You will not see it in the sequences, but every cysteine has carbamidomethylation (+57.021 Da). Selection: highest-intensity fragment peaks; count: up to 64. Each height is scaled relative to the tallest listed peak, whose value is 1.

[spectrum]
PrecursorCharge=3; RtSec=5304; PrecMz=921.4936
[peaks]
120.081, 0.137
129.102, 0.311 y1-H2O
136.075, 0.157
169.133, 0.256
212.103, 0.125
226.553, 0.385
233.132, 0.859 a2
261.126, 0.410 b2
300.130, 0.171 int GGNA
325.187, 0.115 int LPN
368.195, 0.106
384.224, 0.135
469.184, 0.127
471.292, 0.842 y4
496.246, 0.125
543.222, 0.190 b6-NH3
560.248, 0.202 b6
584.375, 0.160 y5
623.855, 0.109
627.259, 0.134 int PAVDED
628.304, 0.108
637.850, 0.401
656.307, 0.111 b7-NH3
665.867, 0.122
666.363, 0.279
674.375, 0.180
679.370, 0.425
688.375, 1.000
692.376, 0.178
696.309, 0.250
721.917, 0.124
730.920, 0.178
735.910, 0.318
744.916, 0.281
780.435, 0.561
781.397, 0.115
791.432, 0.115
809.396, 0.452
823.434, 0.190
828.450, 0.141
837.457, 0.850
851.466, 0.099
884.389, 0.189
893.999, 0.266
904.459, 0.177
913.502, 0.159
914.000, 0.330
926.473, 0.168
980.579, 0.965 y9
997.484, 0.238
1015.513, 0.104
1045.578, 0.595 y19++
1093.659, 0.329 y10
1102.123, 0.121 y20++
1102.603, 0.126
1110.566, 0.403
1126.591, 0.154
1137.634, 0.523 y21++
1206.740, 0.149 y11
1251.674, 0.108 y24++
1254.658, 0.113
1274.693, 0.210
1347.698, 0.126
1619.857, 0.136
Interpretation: M[+15.9949]LGGNALPAVDEDEKIIPAEVLPNLK
Reliability: probable, 90%
Elemental formula: C122H204N30O40S
Calculated monoisotopic mass: 2761.4572 Da
Error: +0.6 ppm
Protein: Iron-sulfur cluster carrier protein (Ferpe_0461, H9UAQ7)
Location: 68-93
Order taken from the database: M1-L2, G3-N5, P8-K15, P18-V21, P23-K26

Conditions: Source species: Fervidobacterium pennivorans DSM 9078. Experimental condition: strain: DSM 9078; genome: CP003260. Digestion protease: trypsin. Tandem mass spectra were obtained on Orbitrap Exploris 480.